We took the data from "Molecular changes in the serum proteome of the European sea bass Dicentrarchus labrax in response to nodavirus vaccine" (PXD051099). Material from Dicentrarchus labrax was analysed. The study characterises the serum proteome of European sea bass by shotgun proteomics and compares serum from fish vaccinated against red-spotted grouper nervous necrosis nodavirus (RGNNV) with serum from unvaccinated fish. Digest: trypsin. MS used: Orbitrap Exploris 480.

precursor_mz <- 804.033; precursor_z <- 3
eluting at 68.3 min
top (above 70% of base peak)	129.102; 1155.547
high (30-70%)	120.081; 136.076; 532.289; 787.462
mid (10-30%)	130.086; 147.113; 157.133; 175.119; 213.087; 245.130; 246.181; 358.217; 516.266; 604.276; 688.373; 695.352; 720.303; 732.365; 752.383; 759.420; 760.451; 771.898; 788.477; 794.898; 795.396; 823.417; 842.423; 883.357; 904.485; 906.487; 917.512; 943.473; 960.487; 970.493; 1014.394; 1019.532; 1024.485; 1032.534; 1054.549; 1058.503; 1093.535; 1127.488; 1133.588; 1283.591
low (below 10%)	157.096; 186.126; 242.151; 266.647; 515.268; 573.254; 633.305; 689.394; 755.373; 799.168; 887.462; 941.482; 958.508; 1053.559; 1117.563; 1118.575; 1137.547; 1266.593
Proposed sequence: GGKDSQM(ox)YMIQPDTFYPPYR (confidence 99%)
Modified residues: oxidation on M7 | Elemental formula: C108H156N26O33S2 | Theoretical neutral mass: 2409.0770 Da | Explained intensity: 44% | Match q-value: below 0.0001 | Protein: Fibrinogen beta chain (fgb, A0A8C4DSN1) | Position in protein: 251-270 | Residues whose order the peaks leave open: G1-Q6, P17-Y19
Labelled peaks:
175.12,y1
532.29,y4
266.65,y4(2+)
695.35,y5
842.42,y6
943.47,y7
1058.50,y8
1155.55,y9
1283.59,y10
573.25,b6
720.30,b7
883.36,b8
1014.39,b9
1127.49,b10
515.27,y4-NH3
1137.55,y9-H2O
1266.59,y10-NH3
633.31,y10-H2O(2+)
755.37,y12-H2O(2+)
186.13,internal GK
213.09,internal PD
242.15,internal IQ
120.08,imm F
136.08,imm Y